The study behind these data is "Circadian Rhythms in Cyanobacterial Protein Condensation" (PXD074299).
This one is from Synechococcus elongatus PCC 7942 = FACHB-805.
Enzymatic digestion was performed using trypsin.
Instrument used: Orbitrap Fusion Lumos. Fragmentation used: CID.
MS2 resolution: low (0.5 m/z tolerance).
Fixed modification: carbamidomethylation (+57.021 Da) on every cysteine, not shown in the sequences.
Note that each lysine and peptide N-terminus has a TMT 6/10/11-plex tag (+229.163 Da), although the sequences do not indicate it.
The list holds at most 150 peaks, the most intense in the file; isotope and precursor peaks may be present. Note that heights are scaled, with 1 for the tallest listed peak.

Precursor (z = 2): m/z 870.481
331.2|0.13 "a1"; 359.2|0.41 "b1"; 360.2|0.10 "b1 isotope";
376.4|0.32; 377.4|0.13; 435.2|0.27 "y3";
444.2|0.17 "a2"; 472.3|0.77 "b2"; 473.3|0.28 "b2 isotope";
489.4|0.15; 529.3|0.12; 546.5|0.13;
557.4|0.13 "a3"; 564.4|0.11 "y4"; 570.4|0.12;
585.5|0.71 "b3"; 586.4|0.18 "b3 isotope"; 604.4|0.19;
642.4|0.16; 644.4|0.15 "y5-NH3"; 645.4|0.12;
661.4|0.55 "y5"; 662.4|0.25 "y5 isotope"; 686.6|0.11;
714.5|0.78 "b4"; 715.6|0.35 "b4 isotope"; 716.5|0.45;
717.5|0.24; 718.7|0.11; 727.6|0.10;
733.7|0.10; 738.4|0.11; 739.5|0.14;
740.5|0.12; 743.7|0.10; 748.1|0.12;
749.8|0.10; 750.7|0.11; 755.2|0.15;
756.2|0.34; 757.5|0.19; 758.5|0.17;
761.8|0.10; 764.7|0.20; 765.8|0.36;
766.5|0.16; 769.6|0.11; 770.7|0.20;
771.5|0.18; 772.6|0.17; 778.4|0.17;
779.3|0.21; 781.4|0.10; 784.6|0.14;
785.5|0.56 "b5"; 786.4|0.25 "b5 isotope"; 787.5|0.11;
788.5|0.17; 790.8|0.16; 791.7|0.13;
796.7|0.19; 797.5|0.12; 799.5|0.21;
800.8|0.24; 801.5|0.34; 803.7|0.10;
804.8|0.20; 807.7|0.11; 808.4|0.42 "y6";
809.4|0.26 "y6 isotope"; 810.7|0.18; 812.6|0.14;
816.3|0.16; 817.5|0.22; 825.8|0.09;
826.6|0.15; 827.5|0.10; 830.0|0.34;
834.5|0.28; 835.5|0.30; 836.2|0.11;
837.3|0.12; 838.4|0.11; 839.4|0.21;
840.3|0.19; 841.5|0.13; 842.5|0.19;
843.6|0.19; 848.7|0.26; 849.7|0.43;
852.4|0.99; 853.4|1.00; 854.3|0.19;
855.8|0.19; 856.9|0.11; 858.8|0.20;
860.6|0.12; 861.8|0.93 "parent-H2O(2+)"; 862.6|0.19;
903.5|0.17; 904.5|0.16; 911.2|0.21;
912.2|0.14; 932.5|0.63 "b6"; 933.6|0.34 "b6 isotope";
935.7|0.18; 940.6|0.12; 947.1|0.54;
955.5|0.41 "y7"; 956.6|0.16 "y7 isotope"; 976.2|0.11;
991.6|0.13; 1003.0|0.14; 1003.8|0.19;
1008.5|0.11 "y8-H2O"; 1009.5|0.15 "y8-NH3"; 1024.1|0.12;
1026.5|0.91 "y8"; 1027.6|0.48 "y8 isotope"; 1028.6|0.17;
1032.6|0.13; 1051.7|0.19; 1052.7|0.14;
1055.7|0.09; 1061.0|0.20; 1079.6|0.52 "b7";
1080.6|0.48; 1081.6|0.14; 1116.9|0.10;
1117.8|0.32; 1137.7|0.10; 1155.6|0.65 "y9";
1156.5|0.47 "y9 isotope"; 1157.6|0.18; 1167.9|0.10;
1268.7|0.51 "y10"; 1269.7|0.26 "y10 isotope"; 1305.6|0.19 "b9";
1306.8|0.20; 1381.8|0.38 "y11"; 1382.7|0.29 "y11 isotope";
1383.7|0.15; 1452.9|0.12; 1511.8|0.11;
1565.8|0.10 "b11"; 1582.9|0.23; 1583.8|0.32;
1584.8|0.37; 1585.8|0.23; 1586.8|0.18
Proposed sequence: ELIEAFFPEFIR
Confidence: very high, 99%
Close rivals: none
PTMs: only the fixed ones; Monoisotopic mass: 1738.9497 Da; Matched intensity: 40%; Organism: Synechococcus elongatus; Neutral mass: 1738.947 Da